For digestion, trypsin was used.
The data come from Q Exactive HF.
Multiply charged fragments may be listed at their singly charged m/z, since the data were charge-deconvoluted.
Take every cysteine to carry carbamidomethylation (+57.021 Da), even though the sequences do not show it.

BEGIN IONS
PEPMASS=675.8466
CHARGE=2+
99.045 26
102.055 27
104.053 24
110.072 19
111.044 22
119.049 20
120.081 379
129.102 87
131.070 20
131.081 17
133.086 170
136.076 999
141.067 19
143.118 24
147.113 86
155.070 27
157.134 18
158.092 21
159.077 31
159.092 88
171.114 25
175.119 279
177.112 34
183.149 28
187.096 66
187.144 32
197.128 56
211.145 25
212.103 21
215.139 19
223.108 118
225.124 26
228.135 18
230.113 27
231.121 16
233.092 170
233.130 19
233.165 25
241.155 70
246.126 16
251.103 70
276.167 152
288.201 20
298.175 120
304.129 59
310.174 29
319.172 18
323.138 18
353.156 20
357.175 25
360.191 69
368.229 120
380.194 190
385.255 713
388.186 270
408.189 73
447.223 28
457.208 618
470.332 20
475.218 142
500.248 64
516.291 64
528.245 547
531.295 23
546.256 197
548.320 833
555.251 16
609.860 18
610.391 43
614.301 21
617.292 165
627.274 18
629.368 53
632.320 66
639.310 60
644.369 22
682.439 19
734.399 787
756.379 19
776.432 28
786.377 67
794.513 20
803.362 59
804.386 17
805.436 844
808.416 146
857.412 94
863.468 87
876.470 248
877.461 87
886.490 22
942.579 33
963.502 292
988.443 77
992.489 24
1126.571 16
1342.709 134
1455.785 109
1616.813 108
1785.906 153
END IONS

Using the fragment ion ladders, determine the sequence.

A precursor at m/z 675.8466 with charge 2+ means a neutral mass of 1349.679 Da.

y series from the C-terminal end, starting value H2O + H+ (19.018):
y1 175.119: +156.101 = R
y2 288.201: +113.082 = L/I
y3 385.255: +97.054 = P
y4 548.320: +163.065 = Y
y5 734.399: +186.079 = W
y6 805.436: +71.037 = A
y7 876.470: +71.034 = A
y8 963.502: +87.032 = S
y9 1126.571: +163.069 = Y
Gap between the last y ion and the whole peptide (MH+): 224.11 = a stretch of undetermined residues

b series, read from the N-terminus, beginning at a proton (1.007):
b ion 225.124: +224.117 = a stretch of undetermined residues
b ion 388.186: +163.062 = Y
b ion 475.218: +87.032 = S
b ion 546.256: +71.038 = A
b ion 617.292: +71.036 = A
b ion 803.362: +186.070 = W

Result: <224.117>YSAAWYPLR, incomplete where a mass is shown. I and L are not distinguished.

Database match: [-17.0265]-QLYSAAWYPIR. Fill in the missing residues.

[-17.0265]-QL weighs 224.116, for the gap of 224.117.
Peptide mass: 1349.677 Da (calculated).

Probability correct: 0.99
What each peak is: y1 = 175.12, y2 = 288.20, y3 = 385.26, y4 = 548.32, y5 = 734.40, y6 = 805.44, y7 = 876.47, y8 = 963.50, y9 = 1126.57, b2 = 225.12, b3 = 388.19, b4 = 475.22, b5 = 546.26, b6 = 617.29, b7 = 803.36, y1-NH3 = 158.09, y3-NH3 = 368.23, y4-NH3 = 531.30, b4-H2O = 457.21, b5-H2O = 528.25, a2 = 197.13, a3 = 360.19, a4 = 447.22, internal SA-CO = 131.08, internal SA-H2O = 141.07, internal SA = 159.08, internal PI-CO = 183.15, internal PI = 211.15, internal SAA-H2O = 212.10, internal YS-CO = 223.11, internal SAA = 230.11, internal YS-H2O = 233.09, internal YS = 251.10, immonium Y = 136.08, immonium W = 159.09